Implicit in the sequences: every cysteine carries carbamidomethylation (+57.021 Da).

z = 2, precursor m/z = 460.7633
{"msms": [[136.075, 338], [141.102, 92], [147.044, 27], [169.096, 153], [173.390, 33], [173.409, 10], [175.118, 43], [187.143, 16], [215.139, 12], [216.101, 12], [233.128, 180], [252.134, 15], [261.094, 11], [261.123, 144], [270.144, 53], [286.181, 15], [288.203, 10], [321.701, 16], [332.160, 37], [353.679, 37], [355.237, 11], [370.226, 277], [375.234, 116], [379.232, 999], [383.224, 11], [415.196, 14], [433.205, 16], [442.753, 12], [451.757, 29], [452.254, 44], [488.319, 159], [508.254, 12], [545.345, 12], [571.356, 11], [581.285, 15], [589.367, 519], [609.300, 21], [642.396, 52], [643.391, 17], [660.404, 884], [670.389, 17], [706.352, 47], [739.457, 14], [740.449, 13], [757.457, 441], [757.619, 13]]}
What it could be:
  YPATISIR: almost certain, 99%
Modifications: none
Molecular formula: C42H69N11O12
Theoretical neutral mass: 919.5127 Da
Matched intensity: 93%
Backbone bonds with an ion: 7 of 7
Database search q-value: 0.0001
Precursor neutral mass: 919.512 Da
Peak annotations:
  379.232 y7²⁺
  660.404 y6
  589.367 y5
  757.457 y7
  136.075 immonium Y
  370.226 y7-H2O²⁺
  233.128 a2
  488.319 y4
  169.096 int. PA
  261.123 b2
  375.234 y3
  141.102 int. PA-CO
  270.144 int. PAT
  642.396 y6-H2O
  452.254 precursor-NH3²⁺
  175.118 y1
  332.160 b3
  451.757 precursor-H2O²⁺
  433.205 b4
  187.143 int. TI-CO
  321.701 y6-H2O²⁺
  252.134 int. PAT-H2O
  286.181 y5-H2O²⁺
  415.196 b4-H2O
  215.139 int. TI
  571.356 y5-H2O
  288.203 y2

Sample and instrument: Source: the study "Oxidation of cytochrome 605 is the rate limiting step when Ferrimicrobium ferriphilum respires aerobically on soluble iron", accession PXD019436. The specimen is from Ferrimicrobium acidiphilum DSM 19497. Sample conditions: run type: fraction series; strain: DSM 19497; material: cells; fraction: basic reverse phase fraction 08. Cleaved with trypsin. How were the spectra acquired? On Orbitrap Fusion, using HCD.